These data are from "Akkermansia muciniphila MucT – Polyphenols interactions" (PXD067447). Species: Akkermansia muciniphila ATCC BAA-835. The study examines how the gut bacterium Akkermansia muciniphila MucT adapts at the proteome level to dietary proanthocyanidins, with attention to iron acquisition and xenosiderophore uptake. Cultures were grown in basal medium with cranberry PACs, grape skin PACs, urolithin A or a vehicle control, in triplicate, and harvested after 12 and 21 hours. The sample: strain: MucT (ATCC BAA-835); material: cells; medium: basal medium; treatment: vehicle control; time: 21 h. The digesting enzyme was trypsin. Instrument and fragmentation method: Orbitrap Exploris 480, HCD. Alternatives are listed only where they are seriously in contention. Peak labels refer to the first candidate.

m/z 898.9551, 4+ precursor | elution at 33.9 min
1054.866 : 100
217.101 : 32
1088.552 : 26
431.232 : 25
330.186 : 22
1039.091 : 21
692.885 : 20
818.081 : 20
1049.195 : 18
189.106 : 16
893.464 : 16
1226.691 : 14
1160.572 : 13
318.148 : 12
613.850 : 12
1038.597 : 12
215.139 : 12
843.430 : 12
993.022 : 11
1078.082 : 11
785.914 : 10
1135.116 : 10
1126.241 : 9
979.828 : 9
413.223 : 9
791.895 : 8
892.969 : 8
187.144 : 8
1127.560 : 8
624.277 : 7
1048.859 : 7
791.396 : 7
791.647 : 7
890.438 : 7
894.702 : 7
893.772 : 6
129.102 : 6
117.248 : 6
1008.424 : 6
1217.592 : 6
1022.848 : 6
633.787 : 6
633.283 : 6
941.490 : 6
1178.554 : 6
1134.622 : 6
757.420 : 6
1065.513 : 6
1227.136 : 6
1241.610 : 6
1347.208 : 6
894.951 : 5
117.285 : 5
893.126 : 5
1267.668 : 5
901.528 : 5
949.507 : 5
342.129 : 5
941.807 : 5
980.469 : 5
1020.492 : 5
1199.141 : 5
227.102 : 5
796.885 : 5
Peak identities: 129.102 -> y1-H2O, 187.144 -> int(LT-CO), 189.106 -> a2, 215.139 -> int(LT), 217.101 -> b2, 227.102 -> int(PE), 318.148 -> int(CLT), 330.186 -> b3, 342.129 -> int(PED), 413.223 -> b4-H2O, 431.232 -> b4, 613.850 -> y10 2+, 692.885 -> y12 2+, 785.914 -> y14 2+, 843.430 -> y15 2+, 892.969 -> y16 2+, 893.464 -> y16 2+ M+1, 894.702 -> p-NH3 4+, 894.951 -> p-NH3 4+ M+1, 901.528 -> y7, 949.507 -> y17 2+, 993.022 -> y18 2+, 1054.866 -> y29 3+, 1078.082 -> y20 2+, 1088.552 -> y30 3+, 1126.241 -> y31 3+, 1134.622 -> y21 2+, 1135.116 -> y21 2+ M+1, 1160.572 -> y32 3+, 1199.141 -> y22 2+, 1226.691 -> y10, 1267.668 -> y23 2+
Candidate sequences:
#1 ICLTPEDEGTHELGLSIVDADGTPLDKERMPIK (near certain, 99%)
Molecular formula: C154H254N40O54S2
Calculated monoisotopic mass: 3591.7800 Da
Matched intensity: 65%
Bonds covered: 16 of 32
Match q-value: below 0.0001
From protein: Uncharacterized protein (Amuc_0362, B2UMZ5)
Neutral mass: 3591.791 Da